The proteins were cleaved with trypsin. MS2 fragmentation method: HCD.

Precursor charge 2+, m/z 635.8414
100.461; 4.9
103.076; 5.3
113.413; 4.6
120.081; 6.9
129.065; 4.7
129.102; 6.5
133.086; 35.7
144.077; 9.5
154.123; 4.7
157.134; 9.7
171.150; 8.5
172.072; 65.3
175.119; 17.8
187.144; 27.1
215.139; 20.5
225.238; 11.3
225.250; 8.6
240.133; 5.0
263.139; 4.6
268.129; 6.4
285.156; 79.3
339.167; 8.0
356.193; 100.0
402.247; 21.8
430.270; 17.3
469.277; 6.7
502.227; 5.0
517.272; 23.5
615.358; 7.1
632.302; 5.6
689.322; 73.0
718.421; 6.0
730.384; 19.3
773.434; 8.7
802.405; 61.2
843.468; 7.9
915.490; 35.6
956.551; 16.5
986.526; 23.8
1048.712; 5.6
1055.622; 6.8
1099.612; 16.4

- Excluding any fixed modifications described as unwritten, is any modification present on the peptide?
  Yes. Present: carbamylation on the N-terminus.

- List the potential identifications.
  [+43.0058]-QLALIGDDINR, 0.90

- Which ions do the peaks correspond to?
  {"y1": 175.119, "y3": 402.247, "y4": 517.272, "y5": 632.302, "y6": 689.322, "y7": 802.405, "y8": 915.490, "y9": 986.526, "y10": 1099.612, "b1": 172.072, "b2": 285.156, "b3": 356.193, "b4": 469.277, "b2-NH3": 268.129, "b3-NH3": 339.167, "a1": 144.077}

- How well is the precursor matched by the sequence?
  Computed m/z 635.8411, giving +0.4 ppm error.